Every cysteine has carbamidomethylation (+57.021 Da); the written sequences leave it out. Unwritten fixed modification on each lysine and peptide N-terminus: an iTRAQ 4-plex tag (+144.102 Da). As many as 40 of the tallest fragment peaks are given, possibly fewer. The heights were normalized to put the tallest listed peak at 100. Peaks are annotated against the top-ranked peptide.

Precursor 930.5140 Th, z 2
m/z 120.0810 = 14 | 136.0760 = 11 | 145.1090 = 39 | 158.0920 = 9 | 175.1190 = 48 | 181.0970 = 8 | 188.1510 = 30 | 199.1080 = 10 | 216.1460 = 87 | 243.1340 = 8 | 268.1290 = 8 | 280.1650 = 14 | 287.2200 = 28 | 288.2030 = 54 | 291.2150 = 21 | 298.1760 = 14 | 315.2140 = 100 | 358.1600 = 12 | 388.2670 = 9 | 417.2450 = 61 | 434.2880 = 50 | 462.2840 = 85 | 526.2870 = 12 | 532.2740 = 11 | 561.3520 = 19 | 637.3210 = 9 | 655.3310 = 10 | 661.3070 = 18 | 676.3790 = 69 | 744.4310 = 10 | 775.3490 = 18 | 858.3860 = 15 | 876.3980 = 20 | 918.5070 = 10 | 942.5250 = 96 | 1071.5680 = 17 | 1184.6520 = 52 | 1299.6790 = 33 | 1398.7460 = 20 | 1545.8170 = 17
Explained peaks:
b2: 315.21
y8: 942.53
b1: 216.15
b3: 462.28
b5: 676.38
y3: 417.25
y2: 288.20
y10: 1184.65
a3: 434.29
y1: 175.12
cleaved tag: 145.11
y11: 1299.68
a1: 188.15
a2: 287.22
y12: 1398.75
b4: 561.35
y9: 1071.57
y13: 1545.82
imm(F): 120.08
int PTV: 298.18
int PTV-H2O: 280.17
int DLE: 358.16
int PTVID: 526.29
y4: 532.27
int PTVIDE: 655.33
b7: 918.51
y6: 744.43
int PT: 199.11
y1-NH3: 158.09
int PT-H2O: 181.10
int LE: 243.13
First choice: AVFVDLEPTVIDEIR [99%]
Formula: C82[13C]3H138N19[15N]O26 | Calculated monoisotopic mass: 1859.0162 Da | Error: -1.5 ppm | Cleavages seen: 12 of 14 | Taxon: Mus musculus | Neutral mass: 1859.013 Da

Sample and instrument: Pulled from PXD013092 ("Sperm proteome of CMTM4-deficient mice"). This one is from Mus musculus. Sample details: material: sperm; itraq mix: Cmtm4 knockout and wild type. Protease for the digest: trypsin. Run on Q Exactive.